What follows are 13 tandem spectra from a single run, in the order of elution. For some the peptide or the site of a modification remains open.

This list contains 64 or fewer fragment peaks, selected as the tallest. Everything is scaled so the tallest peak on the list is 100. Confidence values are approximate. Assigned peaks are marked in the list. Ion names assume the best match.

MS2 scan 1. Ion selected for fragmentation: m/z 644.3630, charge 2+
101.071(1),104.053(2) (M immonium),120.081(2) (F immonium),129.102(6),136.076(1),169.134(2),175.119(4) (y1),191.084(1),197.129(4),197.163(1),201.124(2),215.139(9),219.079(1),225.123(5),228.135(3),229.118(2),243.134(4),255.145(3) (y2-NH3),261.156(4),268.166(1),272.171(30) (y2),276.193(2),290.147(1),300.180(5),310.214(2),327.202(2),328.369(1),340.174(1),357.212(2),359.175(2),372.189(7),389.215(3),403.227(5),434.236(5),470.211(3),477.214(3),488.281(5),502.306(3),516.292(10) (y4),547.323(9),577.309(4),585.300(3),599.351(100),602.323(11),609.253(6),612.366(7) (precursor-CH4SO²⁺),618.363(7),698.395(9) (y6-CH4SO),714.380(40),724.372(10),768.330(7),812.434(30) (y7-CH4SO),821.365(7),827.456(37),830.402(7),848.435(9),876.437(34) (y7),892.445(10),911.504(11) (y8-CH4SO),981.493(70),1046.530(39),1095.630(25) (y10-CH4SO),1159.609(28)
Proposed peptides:
- KLAVNM[Oxidation]VPFPR: 60%
Neutral mass: 1286.711 Da

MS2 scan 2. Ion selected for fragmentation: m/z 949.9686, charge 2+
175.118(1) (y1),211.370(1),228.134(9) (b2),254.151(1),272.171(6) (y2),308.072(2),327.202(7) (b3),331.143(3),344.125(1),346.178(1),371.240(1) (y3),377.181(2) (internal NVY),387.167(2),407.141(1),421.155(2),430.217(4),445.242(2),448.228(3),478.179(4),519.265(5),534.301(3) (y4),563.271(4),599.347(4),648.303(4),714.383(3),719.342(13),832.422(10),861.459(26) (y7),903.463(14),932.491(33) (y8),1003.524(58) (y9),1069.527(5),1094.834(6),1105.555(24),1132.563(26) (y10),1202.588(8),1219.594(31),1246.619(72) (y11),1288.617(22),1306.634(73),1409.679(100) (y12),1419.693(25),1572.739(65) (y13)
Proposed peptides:
- INVYYNEAAGNK[Formyl]YVPR: 90%
PTMs: formylation on K12
Matched intensity: 59%
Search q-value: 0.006
Source protein: Tubulin beta chain (TUBB2A, E1BJB1)
Neutral mass: 1897.923 Da
Order taken from the database: I1-N2, G10-K12

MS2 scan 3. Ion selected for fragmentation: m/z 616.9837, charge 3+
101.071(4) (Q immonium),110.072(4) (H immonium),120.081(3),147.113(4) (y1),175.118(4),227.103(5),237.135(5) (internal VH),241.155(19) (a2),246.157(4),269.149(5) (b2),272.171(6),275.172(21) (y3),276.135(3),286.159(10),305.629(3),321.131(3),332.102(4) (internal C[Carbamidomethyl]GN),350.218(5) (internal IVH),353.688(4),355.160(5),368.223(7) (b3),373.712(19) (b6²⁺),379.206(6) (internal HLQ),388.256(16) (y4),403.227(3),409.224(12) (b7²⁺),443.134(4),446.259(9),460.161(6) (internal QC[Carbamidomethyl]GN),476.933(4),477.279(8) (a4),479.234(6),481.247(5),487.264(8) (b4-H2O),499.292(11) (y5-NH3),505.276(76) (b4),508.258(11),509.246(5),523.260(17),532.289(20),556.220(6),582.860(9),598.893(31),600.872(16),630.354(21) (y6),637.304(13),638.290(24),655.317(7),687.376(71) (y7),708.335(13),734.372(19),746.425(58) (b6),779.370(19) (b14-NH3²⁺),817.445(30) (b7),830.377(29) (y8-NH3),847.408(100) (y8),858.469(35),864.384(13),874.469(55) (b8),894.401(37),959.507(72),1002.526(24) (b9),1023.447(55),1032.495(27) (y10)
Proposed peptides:
- [Delta:H(2)C(2)]-EIVHLQAGQC[Carbamidomethyl]GNQIGAK: 45%
- [Delta:H(2)C(2)]-EIVHIQAGQC[Carbamidomethyl]GNQIGAK: 45%
Neutral mass: 1847.929 Da

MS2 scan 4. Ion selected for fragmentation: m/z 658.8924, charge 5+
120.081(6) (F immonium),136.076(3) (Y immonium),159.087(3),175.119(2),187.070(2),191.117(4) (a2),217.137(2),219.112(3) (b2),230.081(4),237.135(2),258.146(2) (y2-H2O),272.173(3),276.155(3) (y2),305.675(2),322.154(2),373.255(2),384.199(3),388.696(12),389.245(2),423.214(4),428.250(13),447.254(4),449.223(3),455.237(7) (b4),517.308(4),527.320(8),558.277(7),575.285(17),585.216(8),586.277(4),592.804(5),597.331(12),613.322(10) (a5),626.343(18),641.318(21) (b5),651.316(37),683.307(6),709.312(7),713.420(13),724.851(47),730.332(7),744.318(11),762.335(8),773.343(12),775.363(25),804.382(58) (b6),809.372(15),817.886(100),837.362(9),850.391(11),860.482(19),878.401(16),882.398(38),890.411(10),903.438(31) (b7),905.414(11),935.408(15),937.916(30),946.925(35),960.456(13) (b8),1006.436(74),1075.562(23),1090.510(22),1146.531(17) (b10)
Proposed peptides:
- AFVHWYVGEGM[Oxidation]EEGEFC[Carbamidomethyl]EAREDIAALEK as its M+2 isotope: 80%
Neutral mass: 3289.426 Da (M+2 peak)

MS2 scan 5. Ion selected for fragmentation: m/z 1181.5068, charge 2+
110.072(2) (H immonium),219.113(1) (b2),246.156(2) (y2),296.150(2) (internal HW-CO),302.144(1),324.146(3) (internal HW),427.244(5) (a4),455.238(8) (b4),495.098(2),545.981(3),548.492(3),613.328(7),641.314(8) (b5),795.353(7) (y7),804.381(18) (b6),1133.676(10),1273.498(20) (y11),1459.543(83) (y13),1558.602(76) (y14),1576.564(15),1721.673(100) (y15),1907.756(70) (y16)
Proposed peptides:
- AFVHWYVGEGM[Dioxidation]EEGEFSEAR: 40%
Neutral mass: 2360.999 Da

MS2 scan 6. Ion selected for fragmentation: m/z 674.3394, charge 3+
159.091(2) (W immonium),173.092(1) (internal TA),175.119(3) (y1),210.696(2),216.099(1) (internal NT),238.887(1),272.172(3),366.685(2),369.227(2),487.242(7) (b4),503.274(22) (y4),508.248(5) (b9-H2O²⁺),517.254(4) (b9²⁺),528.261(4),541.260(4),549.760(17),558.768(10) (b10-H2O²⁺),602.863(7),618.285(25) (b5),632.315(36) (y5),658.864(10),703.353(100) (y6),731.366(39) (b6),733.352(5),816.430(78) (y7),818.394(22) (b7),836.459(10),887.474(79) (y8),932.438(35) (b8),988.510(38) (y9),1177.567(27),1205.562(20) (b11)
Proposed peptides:
- RAVC[Carbamidomethyl]MLSNTTAIAEAWAR: 99%
PTMs: carbamidomethylation on C4
Matched intensity: 85%
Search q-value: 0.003
Neutral mass: 2019.996 Da
Order taken from the database: R1-C4, A15-A17

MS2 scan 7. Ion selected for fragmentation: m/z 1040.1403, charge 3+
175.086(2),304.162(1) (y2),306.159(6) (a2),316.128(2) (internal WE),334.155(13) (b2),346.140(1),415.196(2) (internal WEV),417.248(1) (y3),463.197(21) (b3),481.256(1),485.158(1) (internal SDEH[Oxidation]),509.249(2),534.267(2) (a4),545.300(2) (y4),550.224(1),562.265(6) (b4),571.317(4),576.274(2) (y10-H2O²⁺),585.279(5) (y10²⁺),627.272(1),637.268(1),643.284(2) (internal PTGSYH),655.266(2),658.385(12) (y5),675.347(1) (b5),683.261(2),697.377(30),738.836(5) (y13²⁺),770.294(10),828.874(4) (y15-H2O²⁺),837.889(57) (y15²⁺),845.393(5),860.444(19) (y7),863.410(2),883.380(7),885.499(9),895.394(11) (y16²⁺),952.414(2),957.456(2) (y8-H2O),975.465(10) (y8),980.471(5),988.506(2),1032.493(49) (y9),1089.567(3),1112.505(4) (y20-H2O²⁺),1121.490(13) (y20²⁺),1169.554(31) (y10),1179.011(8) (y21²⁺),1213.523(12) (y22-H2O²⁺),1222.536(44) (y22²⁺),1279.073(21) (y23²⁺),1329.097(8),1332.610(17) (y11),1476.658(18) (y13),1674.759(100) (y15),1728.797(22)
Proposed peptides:
- FWEVISDEH[Oxidation]GIDPTGSYHGDSDLQLER: 70%
Neutral mass: 3117.399 Da

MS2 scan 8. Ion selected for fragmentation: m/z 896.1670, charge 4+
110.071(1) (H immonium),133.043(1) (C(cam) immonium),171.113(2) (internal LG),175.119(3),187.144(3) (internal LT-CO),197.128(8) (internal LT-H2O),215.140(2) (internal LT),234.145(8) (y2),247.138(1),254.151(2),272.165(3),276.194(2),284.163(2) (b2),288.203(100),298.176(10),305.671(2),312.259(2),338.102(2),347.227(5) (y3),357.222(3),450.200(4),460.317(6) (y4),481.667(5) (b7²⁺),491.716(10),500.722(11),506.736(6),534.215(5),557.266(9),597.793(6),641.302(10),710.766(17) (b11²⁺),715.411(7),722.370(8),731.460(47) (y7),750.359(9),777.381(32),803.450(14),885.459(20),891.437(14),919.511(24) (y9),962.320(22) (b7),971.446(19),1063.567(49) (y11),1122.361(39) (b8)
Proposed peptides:
- [Delta:H(2)C(2)]-KEC[Carbamidomethyl]ENC[Carbamidomethyl]DC[Carbamidomethyl]LQGFQLTHSLGGGTGSGMGTLLISK: 40%
Neutral mass: 3580.639 Da

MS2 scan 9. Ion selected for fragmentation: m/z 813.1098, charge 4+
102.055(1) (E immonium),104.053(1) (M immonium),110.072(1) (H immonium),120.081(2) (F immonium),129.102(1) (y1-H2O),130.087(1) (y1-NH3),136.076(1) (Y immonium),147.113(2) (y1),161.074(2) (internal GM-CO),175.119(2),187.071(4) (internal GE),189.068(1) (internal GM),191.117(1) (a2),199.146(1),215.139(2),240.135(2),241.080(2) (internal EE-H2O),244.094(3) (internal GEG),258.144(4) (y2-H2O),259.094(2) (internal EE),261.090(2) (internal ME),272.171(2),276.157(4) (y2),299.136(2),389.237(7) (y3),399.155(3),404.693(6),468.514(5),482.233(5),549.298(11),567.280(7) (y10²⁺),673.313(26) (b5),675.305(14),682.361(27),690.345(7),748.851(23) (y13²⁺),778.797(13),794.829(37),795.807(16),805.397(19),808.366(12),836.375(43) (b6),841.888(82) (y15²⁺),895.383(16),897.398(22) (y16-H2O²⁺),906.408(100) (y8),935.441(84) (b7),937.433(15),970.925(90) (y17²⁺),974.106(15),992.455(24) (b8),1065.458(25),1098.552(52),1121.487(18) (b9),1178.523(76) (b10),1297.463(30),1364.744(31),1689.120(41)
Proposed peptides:
- AFVHW[Dioxidation]YVGEGMEEGEFSEAREDMAALEK: 85%
PTMs: dioxidation on W5
Matched intensity: 61%
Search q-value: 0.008
Neutral mass: 3248.410 Da
Order taken from the database: A1-W5, G14-E15, F16-E18, A19-R20, E21-A25

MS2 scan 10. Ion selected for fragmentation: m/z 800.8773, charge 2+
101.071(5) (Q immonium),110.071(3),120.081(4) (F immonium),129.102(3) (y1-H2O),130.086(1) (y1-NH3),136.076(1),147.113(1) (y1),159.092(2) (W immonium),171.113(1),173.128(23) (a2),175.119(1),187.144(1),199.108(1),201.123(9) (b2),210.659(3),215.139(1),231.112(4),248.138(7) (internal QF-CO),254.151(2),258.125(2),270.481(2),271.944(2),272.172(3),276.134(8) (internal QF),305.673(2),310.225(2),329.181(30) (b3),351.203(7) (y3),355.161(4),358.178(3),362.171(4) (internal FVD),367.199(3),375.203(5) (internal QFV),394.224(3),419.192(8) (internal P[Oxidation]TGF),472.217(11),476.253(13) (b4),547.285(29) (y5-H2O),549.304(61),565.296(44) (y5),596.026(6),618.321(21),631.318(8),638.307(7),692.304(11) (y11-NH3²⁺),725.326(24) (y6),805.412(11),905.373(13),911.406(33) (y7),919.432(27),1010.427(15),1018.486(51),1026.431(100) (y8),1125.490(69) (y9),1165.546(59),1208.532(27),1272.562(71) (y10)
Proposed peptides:
- SIQFVDWC[Carbamidomethyl]P[Oxidation]TGFK: 70%
Neutral mass: 1599.740 Da

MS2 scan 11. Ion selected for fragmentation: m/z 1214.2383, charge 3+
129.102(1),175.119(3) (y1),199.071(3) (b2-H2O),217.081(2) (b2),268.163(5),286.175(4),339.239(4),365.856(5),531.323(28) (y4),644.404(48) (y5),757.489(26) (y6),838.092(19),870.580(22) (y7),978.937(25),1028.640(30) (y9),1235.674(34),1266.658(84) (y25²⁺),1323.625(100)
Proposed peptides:
- ESESC[Carbamidomethyl]DC[Carbamidomethyl]LQGFQLTHSLGGGTGSGM[Oxidation]GTLLISK[Formyl]IR: 40%
Neutral mass: 3639.693 Da

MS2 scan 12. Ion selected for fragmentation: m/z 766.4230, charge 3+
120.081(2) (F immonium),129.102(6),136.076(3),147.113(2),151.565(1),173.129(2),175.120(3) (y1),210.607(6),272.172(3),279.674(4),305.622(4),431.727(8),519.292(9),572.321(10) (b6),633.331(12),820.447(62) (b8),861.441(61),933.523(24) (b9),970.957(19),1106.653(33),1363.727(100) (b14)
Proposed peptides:
- GLKMAATFIGNSTAIQELFKR as its M+1 isotope: 85%
PTMs: none
Matched intensity: 54%
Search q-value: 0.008
Source protein: Tubulin beta-4A chain (TUBB4A, Q3ZBU7)
Neutral mass: 2296.247 Da (M+1 peak)
Order taken from the database: G1-A6, T7-F8, G10-A14, I15-K20

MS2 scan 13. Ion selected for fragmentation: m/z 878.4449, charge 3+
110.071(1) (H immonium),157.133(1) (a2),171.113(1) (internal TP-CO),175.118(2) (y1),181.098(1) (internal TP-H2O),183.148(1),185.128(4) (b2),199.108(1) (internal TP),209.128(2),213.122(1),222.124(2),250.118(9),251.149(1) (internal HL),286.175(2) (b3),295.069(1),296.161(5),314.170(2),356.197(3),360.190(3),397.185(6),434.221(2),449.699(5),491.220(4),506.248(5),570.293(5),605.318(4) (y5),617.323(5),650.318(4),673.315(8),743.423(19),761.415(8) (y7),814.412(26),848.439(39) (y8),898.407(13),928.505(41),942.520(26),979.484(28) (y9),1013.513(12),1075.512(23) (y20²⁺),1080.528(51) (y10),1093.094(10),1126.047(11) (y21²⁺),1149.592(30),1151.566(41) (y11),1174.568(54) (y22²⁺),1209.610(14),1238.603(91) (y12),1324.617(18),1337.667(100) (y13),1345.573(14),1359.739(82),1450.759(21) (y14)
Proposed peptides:
- LATPTYGDLNHLVSATMSGVTTS[Formyl]LR: 40%
- LATPTYGDLNHLVSATMSGVT[Formyl]TSLR: 25%
- LATPTYGDLNHLVSATMSGVTT[Formyl]SLR: 25%
Source protein: Tubulin beta-3 chain (TUBB3, Q2T9S0)
Neutral mass: 2632.313 Da

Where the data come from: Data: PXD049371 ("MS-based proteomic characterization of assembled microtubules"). Material from Bos taurus was analysed. The sample: material: assembled microtubules from brain tubulin; treatment: assembly with GDP-tubulin. The digest was prepared with trypsin. The spectra were recorded on Q Exactive HF.